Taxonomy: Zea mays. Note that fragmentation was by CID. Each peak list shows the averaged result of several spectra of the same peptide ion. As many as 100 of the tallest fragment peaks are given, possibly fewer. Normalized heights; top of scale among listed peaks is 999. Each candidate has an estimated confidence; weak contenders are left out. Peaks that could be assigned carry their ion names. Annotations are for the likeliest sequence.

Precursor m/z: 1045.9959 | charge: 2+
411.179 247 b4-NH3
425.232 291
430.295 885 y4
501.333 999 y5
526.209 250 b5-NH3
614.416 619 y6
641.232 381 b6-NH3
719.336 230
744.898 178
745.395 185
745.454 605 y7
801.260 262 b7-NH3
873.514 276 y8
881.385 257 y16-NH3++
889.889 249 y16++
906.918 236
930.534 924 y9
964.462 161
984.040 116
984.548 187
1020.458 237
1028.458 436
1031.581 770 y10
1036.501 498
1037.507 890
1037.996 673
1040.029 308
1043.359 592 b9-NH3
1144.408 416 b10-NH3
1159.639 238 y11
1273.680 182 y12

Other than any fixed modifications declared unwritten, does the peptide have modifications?
Yes, as follows: carbamidomethylation on C7.

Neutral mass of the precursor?
2089.977 Da, where the mass equals 2 times (m/z − 1.00728).

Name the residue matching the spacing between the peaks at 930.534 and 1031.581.
For a gap of 101.047, the match is threonine (T), with residue mass 101.048.

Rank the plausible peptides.
1. QAIDDDC[+57.0215]NQTGQMLAGLLK, confident, 99%

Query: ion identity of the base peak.
The ion y5 gives the peak at m/z 501.333; it corresponds to the last 5 residues (AGLLK), charge 1+.

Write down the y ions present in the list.
y4, y5, y6, y7, y8, y9, y10, y11, y12 and y16.

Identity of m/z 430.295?
At m/z 430.295: y4, corresponding to the last 4 residues (GLLK), charge 1+.